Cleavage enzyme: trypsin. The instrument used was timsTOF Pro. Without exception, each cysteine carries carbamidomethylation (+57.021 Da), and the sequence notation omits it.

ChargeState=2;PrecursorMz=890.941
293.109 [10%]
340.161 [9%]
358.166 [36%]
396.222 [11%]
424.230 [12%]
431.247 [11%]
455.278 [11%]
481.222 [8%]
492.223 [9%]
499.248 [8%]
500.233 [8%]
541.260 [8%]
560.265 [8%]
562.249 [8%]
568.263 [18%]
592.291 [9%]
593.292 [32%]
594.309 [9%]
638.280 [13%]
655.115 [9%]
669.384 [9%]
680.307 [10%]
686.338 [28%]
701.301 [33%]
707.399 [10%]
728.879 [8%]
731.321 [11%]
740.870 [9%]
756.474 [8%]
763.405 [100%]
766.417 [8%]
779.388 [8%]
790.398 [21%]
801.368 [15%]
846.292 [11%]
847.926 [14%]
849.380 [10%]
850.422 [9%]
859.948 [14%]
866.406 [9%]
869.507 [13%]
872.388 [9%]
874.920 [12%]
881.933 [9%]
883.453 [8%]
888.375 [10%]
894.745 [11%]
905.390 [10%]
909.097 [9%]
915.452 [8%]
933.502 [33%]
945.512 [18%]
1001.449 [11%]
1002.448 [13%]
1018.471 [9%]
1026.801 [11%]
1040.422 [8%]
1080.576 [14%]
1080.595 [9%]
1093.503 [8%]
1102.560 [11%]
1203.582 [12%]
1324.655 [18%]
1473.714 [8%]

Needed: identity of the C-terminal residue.
Arginine, symbol R.

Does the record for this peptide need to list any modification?
Yes. Mods: oxidation on M14.

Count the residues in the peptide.
Its length is 17 residues.

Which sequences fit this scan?
SNVGVEDFGLGLLM(ox)ASR 99%

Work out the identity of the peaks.
y5 = 593.29, y7 = 763.41, y9 = 933.50, y10 = 1080.60, y12 = 1324.66, y14 2+ = 740.87, y15 2+ = 790.40, b4 = 358.17, b7 = 701.30, b9 = 905.39, b10 = 1018.47, y9-CH4SO = 869.51, b4-H2O = 340.16, b6-H2O = 568.26, b9-NH3 = 888.38, b10-NH3 = 1001.45, precursor-H2O 2+ = 881.93, b10-NH3 M+1 = 1002.45

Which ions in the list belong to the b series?
b4, b7, b9 and b10.

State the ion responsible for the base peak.
The ion y7 accounts for m/z 763.405: the last 7 residues (GLLMASR), charge 1+.

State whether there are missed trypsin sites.
Missed sites: 0.

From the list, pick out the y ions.
y5, y7, y9, y10, y12, y14 and y15.